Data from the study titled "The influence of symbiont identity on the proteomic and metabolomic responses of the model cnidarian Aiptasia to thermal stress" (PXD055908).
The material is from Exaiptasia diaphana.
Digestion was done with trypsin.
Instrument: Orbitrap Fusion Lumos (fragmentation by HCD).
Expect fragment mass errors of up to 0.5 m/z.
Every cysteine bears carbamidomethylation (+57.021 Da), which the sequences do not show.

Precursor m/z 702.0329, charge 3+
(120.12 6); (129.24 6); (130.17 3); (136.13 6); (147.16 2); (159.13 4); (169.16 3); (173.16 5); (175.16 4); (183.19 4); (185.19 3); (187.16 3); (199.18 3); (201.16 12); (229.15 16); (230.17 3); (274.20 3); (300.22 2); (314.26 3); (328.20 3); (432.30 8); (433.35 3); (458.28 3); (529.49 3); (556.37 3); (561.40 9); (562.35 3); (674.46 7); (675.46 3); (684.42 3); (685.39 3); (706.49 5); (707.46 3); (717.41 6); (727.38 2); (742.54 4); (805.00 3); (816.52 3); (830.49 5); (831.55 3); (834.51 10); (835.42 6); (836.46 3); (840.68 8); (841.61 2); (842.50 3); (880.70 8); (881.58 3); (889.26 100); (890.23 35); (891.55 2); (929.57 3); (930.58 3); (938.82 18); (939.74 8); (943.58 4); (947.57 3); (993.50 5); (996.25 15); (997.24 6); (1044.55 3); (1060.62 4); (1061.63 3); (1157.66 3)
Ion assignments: {"y1+ +R": 175.16, "y4+ +GLS": 432.30, "y5+ +E": 561.40, "y6+ +L": 674.46, "y7+ +C": 834.51, "y8+ +L": 947.57, "y9+ +L": 1060.62, "y13++": 805.00, "y14++ +A": 840.68, "y15++ +P": 889.26, "y16++ +V": 938.82, "y17++ +D": 996.25, "b2+ +ID": 229.15, "b3+ +V": 328.20, "b9+": 1044.55, "b10+ +L": 1157.66, "y7-H2O+": 816.52, "a2+": 201.16, "a3+": 300.22, "Imm-Y": 136.13, "y4+ 13C": 433.35, "y5+ 13C": 562.35, "y6+ 13C": 675.46, "y7+ 13C": 835.42, "y9+ 13C": 1061.63}
Assignment: IDVPANRYDLLCLEGLSR (near certain, 99%)
Modified residues: only the fixed ones | Chemical formula: C91H150N26O29S | Calculated mass: 2103.0783 Da | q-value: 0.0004 | Neutral mass: 2103.077 Da